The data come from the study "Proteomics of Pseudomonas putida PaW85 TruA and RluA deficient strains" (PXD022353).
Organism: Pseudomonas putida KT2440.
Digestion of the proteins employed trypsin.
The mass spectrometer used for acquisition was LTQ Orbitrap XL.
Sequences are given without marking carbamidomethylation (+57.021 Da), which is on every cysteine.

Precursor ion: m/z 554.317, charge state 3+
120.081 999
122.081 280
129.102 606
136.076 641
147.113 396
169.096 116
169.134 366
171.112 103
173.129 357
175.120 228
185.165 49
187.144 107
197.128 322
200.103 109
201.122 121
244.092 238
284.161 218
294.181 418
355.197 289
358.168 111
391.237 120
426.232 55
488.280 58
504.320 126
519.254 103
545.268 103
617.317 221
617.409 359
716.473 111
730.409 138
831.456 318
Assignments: y1+ (147.113) | y3+ (391.237) | y4+ (504.320) | y5+ (617.409) | y6+ (716.473) | b2+ (171.112) | y1-H2O+ (129.102) | immonium Y (136.076)
Potential peptides:
  IGLPAYSNEVILMLK | probable
Chemical formula: C77H129N17O21S; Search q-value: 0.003; Protein: Arginine ABC transporter permease protein ArtM (PP_0280, Q88R54); Protein positions: 151-165; Measured neutral mass: 1659.929 Da